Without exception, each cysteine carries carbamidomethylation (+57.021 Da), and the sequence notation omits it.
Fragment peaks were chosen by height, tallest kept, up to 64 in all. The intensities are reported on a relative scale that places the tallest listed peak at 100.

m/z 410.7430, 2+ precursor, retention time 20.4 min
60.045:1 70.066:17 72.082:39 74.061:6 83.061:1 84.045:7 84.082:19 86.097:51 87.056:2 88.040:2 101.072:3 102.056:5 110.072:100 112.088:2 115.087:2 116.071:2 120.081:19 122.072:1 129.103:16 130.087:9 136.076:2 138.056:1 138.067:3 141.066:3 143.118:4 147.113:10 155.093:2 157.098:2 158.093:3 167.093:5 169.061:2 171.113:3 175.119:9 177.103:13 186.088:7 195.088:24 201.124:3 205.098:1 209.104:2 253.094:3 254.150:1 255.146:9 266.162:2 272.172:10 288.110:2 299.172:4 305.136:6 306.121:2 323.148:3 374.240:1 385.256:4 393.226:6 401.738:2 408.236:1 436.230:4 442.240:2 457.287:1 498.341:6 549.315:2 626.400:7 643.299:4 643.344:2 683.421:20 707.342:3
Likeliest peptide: HGQIIPR [0.99]
Mods: none
Calculated monoisotopic mass: 819.4715 Da
Mass error: -0.1 ppm
Matched intensity: 60%
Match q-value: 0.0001
From protein: Phenylalanine-4-hydroxylase (PAH, A0A671WTF0)
Location: 179-185
Taxon: Sparus aurata
Precursor neutral mass: 819.471 Da
Ion assignments:
m/z 175.12: y1
m/z 272.17: y2
m/z 385.26: y3
m/z 498.34: y4
m/z 626.40: y5
m/z 683.42: y6
m/z 195.09: b2
m/z 323.15: b3
m/z 436.23: b4
m/z 549.32: b5
m/z 158.09: y1-NH3
m/z 255.15: y2-NH3
m/z 305.14: b3-H2O
m/z 306.12: b3-NH3
m/z 167.09: a2
m/z 408.24: a4
m/z 401.74: precursor-H2O^2
m/z 186.09: GQ internal
m/z 299.17: GQI internal
m/z 70.07: imm P
m/z 84.05: imm Q-NH3
m/z 86.10: imm L/I
m/z 101.07: imm Q
m/z 110.07: imm H
m/z 112.09: imm R-NH3

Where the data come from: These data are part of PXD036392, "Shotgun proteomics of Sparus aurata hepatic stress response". The sample derives from Sparus aurata. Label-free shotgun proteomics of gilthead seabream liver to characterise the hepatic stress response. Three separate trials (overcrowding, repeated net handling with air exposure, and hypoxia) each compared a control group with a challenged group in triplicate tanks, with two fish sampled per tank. Sample details: material: liver; trial: net handling; time: 45 days. Digested with trypsin. The experiment used Q Exactive as its mass spectrometer.